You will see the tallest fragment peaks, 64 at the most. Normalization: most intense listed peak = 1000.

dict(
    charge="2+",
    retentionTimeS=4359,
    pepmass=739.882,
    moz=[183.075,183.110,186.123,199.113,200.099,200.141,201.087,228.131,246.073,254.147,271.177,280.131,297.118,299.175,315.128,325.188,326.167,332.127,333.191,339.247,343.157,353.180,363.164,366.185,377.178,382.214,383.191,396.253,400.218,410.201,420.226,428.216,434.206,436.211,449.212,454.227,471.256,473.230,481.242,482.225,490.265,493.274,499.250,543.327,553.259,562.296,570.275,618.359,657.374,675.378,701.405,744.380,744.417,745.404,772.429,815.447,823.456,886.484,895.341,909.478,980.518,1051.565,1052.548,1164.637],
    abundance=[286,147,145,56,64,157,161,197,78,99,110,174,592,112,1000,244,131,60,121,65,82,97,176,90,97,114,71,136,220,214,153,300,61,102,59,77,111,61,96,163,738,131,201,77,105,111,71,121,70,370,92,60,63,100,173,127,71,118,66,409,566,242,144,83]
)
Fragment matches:
b2-18 183.075
int GK 186.123
b2 201.087
y2 280.131
b3-18 297.118
b3 315.128
int PIN 325.188
int FGK 333.191
int ASFG 363.164
int AASF 377.178
a4 400.218
b4-18 410.201
int SFGK 420.226
b4 428.216
a5 471.256
y4-17 473.230
b5-18 481.242
b5-17 482.225
y4 490.265
b5 499.250
b6-17 553.259
y5 618.359
y6 675.378
y8 909.478
y9 980.518
y10 1051.565
y11 1164.637
Suggested sequence: EANLAASFGKPINF - 0.99
Modifications: none | Intensity explained: 66% | Organism: Rattus norvegicus | Measured neutral mass: 1477.749 Da

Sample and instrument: Sample source (organism): Rattus norvegicus. Conditions of this sample: strain: Sprague-Dawley; material: liver tissue. Protease used: trypsin. MS/MS acquired on impact II.